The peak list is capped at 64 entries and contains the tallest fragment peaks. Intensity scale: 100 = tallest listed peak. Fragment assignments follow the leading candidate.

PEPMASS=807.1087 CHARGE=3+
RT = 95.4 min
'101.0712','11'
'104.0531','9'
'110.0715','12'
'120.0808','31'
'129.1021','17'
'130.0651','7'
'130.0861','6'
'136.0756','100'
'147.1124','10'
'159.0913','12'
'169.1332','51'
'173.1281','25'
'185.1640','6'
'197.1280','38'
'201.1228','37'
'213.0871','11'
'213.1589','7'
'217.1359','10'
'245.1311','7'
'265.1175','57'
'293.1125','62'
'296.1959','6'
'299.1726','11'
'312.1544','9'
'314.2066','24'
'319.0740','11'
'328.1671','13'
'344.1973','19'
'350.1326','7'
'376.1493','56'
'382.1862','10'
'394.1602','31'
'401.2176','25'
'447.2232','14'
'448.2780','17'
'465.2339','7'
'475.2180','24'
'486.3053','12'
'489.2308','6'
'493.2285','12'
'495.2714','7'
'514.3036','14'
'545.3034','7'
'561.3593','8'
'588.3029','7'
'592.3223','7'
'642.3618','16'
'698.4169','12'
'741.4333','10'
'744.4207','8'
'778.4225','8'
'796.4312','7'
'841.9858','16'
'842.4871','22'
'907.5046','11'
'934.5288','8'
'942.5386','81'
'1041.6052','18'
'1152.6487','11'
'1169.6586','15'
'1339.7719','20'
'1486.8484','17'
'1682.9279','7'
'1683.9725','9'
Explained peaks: immonium Q at 101.0712 | immonium M at 104.0531 | immonium H at 110.0715 | immonium F at 120.0808 | y1-H2O at 129.1021 | y1-NH3 at 130.0861 | immonium Y at 136.0756 | y1 at 147.1124 | internal-PV-CO at 169.1332 | internal-TV-CO at 173.1281 | internal-VI-CO at 185.1640 | internal-PV at 197.1280 | internal-TV at 201.1228 | internal-VI at 213.1589 | internal-IM-CO at 217.1359 | internal-IM at 245.1311 | a2 at 265.1175 | b2 at 293.1125 | internal-TVI-H2O at 296.1959 | internal-GIQ at 299.1726 | internal-TVI at 314.2066 | internal-MPV at 328.1671 | internal-VIM at 344.1973 | b3-H2O at 376.1493 | internal-PFH at 382.1862 | b3 at 394.1602 | internal-PVFG at 401.2176 | y4 at 448.2780 | a4 at 465.2339 | b4-H2O at 475.2180 | b4 at 493.2285 | internal-PFHI at 495.2714 | internal-PVFGI at 514.3036 | y5 at 561.3593 | b5-H2O at 588.3029 | internal-PVFGIQ at 642.3618 | y6 at 698.4169 | y15^2 at 841.9858 | y15^2 iso1 at 842.4871 | y16^2 at 907.5046 | y8 at 942.5386 | y9 at 1041.6052 | y10-NH3 at 1152.6487 | y10 at 1169.6586 | y12 at 1339.7719 | y13 at 1486.8484
Leading candidate: YETVIMPVFGIQVPFHISTIK 0.99
Mass error: +0.9 ppm
From protein: FACT complex subunit spt16 (dre4, Q8IRG6)
Location: 541-561
Residues whose order the peaks leave open: Y1-E2, P7-V8, G10-I11, P14-F15, S18-I20

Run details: Organism(s): Drosophila melanogaster. Digestion enzyme: trypsin. These are HCD spectra acquired on Q Exactive.